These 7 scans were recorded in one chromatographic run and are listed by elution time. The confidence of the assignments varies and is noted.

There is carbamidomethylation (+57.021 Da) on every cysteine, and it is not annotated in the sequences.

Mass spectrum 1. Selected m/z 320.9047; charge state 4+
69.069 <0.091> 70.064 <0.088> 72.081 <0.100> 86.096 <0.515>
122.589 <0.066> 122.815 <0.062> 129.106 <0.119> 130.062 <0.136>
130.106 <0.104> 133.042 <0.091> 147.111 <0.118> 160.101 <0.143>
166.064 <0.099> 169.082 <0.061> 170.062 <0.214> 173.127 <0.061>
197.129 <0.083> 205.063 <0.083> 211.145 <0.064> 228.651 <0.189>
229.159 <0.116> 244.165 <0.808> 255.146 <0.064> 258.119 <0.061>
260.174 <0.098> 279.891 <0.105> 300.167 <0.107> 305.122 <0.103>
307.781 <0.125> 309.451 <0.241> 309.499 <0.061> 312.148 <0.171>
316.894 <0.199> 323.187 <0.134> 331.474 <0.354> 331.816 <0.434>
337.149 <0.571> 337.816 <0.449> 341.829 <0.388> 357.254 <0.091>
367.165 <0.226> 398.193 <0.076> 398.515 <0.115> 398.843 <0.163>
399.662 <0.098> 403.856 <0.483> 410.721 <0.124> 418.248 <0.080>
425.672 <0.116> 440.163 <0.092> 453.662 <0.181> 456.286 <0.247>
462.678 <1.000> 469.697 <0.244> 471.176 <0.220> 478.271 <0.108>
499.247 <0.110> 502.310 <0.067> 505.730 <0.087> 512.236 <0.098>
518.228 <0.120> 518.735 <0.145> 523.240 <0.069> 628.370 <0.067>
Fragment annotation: {"462.678": "b8²⁺", "244.165": "y2", "86.096": "L/I immonium", "403.856": "y10³⁺", "341.829": "y9³⁺", "147.111": "y1", "512.236": "y9²⁺", "357.254": "y3", "70.064": "P immonium", "258.119": "b2"}
Suggested sequence: AWAGKEENIPK + a calcium ion in place of two protons (+37.947 Da) (site open)
Estimated probability: 0.80
Measured neutral mass: 1279.590 Da

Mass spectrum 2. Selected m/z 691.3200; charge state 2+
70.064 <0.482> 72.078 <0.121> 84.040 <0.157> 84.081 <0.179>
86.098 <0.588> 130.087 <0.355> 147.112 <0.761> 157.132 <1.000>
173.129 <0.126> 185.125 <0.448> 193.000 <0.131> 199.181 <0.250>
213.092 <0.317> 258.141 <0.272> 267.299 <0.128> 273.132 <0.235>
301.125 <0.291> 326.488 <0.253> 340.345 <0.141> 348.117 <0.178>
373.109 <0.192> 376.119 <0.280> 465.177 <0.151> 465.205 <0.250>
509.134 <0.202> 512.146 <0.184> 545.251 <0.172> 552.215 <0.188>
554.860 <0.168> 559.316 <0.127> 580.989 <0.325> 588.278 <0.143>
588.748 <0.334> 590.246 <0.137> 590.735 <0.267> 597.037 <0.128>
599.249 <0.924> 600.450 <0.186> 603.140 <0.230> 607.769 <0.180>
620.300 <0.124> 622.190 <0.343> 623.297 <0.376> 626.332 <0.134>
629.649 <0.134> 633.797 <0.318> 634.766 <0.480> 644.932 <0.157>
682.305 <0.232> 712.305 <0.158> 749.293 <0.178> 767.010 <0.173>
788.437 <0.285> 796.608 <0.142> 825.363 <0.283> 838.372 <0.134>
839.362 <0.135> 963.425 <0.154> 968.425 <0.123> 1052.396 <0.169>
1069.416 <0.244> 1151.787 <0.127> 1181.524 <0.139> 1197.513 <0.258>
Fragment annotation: -
Suggested sequence: unidentified
Measured neutral mass: 1380.625 Da

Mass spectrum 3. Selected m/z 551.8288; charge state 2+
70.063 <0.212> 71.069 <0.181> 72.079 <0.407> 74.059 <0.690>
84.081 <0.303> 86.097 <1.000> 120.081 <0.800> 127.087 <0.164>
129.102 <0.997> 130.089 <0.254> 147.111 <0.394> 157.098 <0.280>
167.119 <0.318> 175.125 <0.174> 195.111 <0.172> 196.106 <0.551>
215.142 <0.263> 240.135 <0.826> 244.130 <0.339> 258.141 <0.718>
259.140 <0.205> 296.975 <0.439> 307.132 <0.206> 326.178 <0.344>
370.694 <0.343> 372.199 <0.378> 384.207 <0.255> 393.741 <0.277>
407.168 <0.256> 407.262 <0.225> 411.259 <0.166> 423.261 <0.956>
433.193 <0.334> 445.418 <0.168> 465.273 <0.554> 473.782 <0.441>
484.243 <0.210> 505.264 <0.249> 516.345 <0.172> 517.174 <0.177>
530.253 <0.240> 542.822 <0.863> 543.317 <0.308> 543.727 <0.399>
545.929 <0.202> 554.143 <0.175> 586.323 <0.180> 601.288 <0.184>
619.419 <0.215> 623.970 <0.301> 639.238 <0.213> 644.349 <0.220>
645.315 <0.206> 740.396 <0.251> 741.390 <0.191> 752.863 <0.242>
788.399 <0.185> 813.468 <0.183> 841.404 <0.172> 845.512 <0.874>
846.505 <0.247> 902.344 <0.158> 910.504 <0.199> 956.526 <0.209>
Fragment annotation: {"86.097": "L/I immonium", "129.102": "a1", "423.261": "y7²⁺", "845.512": "y7", "542.822": "precursor-H2O²⁺", "240.135": "b2-H2O", "120.081": "F immonium", "258.141": "b2", "74.059": "T immonium", "465.273": "y8-NH3²⁺", "473.782": "y8²⁺", "72.079": "V immonium", "147.111": "y1", "543.317": "precursor-NH3²⁺", "84.081": "K-NH3 immonium", "130.089": "y1-NH3", "407.262": "y3", "619.419": "y5", "70.063": "P immonium", "484.243": "b4", "956.526": "b8", "586.323": "internal-PEVIF"}
Suggested sequence: K(fo)TPEVIFLK
Estimated probability: 0.40
Could also be: (fo)-KTPEVIFLK, probability 0.40
The peaks do not settle the modification site.
Protein: Thioredoxin H-type 1 (L484_021898, W9S3Z3)
Measured neutral mass: 1101.643 Da

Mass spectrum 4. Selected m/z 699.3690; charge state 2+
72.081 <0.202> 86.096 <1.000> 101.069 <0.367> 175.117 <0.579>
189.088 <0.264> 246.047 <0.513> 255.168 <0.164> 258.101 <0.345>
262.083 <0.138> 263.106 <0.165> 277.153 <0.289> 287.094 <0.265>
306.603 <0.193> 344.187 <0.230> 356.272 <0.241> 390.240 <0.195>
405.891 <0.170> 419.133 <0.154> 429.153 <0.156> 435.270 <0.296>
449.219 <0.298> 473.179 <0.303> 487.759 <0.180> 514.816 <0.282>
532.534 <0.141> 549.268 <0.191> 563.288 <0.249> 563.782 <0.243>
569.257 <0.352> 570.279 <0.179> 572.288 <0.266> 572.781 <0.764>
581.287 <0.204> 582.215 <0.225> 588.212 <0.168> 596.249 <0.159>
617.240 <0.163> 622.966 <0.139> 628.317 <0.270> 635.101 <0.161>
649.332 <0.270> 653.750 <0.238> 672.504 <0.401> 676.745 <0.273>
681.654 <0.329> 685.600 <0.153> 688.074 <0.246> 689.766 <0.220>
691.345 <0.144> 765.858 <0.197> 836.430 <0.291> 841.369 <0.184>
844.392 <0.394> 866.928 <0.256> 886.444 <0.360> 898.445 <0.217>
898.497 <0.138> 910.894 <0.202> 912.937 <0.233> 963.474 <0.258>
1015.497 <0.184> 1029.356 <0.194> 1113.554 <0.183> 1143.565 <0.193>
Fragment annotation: {"86.096": "L/I immonium", "175.117": "y1", "101.069": "Q immonium", "886.444": "y7", "435.270": "y3", "649.332": "b5", "572.288": "y9²⁺", "1143.565": "y9", "1015.497": "y8", "255.168": "b2"}
Suggested sequence: (fo)-LIQEHQADFLR
Estimated probability: 0.75
Measured neutral mass: 1396.723 Da

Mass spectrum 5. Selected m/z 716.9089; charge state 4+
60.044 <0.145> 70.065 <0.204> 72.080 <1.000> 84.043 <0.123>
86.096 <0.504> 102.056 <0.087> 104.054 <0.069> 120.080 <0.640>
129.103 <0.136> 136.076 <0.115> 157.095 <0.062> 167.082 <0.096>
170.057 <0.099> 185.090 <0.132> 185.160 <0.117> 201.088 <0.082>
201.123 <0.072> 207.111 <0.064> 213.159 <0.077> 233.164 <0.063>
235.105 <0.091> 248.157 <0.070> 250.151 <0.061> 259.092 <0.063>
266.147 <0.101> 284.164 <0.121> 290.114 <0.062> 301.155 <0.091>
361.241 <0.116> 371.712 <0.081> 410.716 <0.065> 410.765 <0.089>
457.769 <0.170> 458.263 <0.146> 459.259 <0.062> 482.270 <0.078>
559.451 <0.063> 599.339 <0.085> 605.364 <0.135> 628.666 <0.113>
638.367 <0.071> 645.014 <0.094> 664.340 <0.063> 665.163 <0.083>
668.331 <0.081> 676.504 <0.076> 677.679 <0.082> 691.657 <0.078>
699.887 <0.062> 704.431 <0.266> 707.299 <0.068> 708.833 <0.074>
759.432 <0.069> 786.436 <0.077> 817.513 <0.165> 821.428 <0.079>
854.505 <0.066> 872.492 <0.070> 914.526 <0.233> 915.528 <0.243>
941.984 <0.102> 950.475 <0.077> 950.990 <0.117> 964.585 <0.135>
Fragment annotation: {"72.080": "V immonium", "120.080": "F immonium", "86.096": "L/I immonium", "704.431": "y6", "817.513": "y7", "60.044": "S immonium", "964.585": "y8", "605.364": "y5", "84.043": "E-H2O immonium", "185.160": "a2", "361.241": "y3", "102.056": "E immonium", "213.159": "b2", "872.492": "b23³⁺", "248.157": "y2", "104.054": "M immonium", "459.259": "internal-IMIT"}
Suggested sequence: VLKDVTTLEENKVVENSFIVIMITK selected as M+2
Estimated probability: 0.85
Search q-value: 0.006
Protein: Putative DNA repair protein RAD23-4 (L484_008646, W9RXI7)
Measured neutral mass: 2863.606 Da (M+2 peak)

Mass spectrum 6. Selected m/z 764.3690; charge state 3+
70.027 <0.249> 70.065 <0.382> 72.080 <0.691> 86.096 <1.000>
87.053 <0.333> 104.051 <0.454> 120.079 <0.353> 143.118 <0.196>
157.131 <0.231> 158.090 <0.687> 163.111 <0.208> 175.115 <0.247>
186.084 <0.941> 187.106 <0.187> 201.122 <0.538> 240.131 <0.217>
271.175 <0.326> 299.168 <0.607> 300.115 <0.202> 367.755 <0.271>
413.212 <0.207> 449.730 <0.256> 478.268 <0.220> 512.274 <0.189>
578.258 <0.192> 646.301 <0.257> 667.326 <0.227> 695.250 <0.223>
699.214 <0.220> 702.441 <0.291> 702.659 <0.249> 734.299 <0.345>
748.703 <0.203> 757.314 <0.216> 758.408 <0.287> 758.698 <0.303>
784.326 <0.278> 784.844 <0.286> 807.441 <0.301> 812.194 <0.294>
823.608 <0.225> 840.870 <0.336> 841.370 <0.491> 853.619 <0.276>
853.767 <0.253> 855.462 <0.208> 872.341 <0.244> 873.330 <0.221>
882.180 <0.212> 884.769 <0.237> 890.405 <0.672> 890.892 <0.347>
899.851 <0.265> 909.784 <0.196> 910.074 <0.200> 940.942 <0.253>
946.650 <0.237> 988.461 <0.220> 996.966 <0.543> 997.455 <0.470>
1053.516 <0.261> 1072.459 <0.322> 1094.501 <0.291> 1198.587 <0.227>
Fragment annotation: {"86.096": "L/I immonium", "186.084": "b2", "72.080": "V immonium", "158.090": "a2", "890.405": "y16²⁺", "299.168": "b3", "996.966": "y18²⁺", "201.122": "internal-VT", "841.370": "y15²⁺ isotope", "104.051": "M immonium", "120.079": "F immonium", "840.870": "y15²⁺", "271.175": "a3", "1072.459": "y9", "758.698": "precursor-NH3³⁺", "784.326": "y14²⁺", "1053.516": "y19²⁺", "872.341": "y7", "988.461": "y18-NH3²⁺", "757.314": "y6", "413.212": "b4", "512.274": "b5"}
Suggested sequence: NAINVVLTSADVTVDGFCMSR and a sodium ion in place of a proton (+21.982 Da), position not fixed by the fragments
Estimated probability: 0.40
Measured neutral mass: 2290.085 Da

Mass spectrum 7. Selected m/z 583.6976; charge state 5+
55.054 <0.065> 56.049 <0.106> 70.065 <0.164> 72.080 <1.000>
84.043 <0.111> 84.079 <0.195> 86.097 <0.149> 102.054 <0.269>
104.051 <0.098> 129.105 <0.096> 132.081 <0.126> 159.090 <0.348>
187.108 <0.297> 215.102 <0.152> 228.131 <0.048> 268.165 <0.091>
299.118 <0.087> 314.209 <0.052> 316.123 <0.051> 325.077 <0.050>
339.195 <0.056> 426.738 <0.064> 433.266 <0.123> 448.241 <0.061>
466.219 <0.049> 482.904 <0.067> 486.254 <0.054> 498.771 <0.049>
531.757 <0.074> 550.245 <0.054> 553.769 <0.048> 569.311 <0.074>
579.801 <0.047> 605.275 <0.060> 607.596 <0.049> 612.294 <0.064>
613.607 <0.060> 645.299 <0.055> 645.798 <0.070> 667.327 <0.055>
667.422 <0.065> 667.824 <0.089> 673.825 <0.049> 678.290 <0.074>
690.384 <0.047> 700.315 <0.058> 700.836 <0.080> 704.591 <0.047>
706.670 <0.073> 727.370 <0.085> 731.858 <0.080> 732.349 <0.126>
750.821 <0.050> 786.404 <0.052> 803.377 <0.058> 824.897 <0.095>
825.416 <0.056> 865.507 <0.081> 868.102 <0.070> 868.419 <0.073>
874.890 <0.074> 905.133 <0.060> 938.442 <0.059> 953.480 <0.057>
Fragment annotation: -
Suggested sequence: unidentified
Measured neutral mass: 2913.452 Da

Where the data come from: Sample: Morus alba. Conditions of this sample: material: suspension culture cells; extract: total protein, phenol extraction, tryptic digest; treatment: control (unelicited); time: 24 h. The proteins had been digested by trypsin. The peptide ions were fragmented by CID; the mass spectrometer was 6550 iFunnel Q-TOF LC/MS.